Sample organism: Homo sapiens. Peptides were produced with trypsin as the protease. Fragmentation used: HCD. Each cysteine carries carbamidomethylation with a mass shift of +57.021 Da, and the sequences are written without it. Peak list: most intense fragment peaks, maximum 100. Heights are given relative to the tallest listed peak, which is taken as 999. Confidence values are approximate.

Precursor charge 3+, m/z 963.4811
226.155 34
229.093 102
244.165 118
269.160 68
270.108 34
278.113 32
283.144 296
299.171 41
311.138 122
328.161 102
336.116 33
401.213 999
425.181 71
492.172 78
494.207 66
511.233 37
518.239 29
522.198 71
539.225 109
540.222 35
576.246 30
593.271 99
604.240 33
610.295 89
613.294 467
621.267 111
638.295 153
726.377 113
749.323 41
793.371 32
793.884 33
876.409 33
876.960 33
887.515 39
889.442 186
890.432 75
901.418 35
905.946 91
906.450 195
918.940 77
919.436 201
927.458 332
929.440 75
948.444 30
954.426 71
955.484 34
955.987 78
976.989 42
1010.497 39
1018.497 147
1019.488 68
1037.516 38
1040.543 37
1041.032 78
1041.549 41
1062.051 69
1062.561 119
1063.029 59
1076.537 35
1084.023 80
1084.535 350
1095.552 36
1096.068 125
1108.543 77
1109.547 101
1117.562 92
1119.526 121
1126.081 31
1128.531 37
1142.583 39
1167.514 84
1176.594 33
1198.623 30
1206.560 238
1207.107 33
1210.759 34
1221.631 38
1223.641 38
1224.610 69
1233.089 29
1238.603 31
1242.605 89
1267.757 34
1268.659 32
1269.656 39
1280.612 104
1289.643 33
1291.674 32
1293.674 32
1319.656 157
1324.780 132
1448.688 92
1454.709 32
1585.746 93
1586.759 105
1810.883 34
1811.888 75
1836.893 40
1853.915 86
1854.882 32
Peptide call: FYNNVQGLVPK[+43.0058]HELSTEYIPDPER - 0.99
Monoisotopic mass: 2887.4141 Da; Cleavages seen: 17 of 23; Source protein: Protein RRP5 homolog (PDCD11, Q14690); Protein positions: 561-584; Residues whose order the peaks leave open: F1-Y2, G7-L8, P10-K11, P20-D21, P22-R24
Peak identities:
* 401.21 = y3
* 613.29 = y5
* 927.46 = y15^2+
* 283.14 = a2
* 1206.56 = y10
* 919.44 = b8-17
* 889.44 = y7
* 1319.66 = y11
* 638.30 = b5
* 1018.50 = y8
* 311.14 = b2
* 1119.53 = y9
* 1062.56 = y18^2+ isotope
* 726.38 = y6
* 621.27 = b5-17
* 539.23 = b4
* 1586.76 = y13 isotope
* 328.16 = internal NNV
* 229.09 = internal NN
* 1585.75 = y13
* 1448.69 = y12
* 1117.56 = y19-17^2+
* 610.30 = a5
* 1853.92 = y15
* 918.94 = y15-17^2+
* 522.20 = b4-17
* 425.18 = b3
* 1062.05 = y18^2+
* 269.16 = internal PK[+43.0058]
* 976.99 = y16^2+
* 299.17 = internal QGL
* 749.32 = b6-17
* 1836.89 = y15-17
* 1223.64 = y21-18^2+
* 511.23 = a4
* 1289.64 = y22^2+
* 278.11 = internal YN
* 793.37 = y13^2+
* 1126.08 = y19^2+